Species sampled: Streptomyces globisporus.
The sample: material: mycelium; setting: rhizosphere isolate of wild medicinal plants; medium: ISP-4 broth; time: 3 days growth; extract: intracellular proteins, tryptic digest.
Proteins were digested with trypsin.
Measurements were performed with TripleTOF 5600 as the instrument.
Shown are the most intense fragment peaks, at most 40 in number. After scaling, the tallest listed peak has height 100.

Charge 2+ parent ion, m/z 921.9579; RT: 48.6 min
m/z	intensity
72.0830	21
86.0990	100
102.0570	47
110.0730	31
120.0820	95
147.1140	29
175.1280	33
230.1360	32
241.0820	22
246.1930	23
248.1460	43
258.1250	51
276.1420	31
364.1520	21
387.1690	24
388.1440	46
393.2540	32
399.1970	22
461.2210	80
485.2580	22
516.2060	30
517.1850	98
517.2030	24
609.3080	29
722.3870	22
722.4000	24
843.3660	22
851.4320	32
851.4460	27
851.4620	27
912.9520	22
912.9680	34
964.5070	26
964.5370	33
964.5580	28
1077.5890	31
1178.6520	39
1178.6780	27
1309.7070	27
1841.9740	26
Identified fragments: 86.0990 [L/I immonium]; 517.1850 [b4-NH3+]; 120.0820 [F immonium]; 258.1250 [b2-H2O+]; 388.1440 [b3-NH3+]; 964.5370 [y8+]; 393.2540 [y3+]; 516.2060 [b4-H2O+]; 147.1140 [y1+]; 851.4460 [y7+]; 1178.6780 [y10+]; 1309.7070 [y11+]; 722.4000 [y6+]; 387.1690 [b3-H2O+]; 912.9520 [precursor-H2O++]; 364.1520 [SEF internal]; 72.0830 [V immonium]
Proposed peptide: QFEEMTLIELSEFVK [0.99]
Chemical formula: C84H131N17O27S
Calculated mass: 1841.9121 Da
Matched intensity: 49%
Bond coverage: 7 of 14
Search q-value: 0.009
Protein match: Large ribosomal subunit protein bL12 (rplL, A0A927BLH0)
Protein positions: 12-26
Observed mass: 1841.901 Da
Peptide ends: one end was not made by the enzyme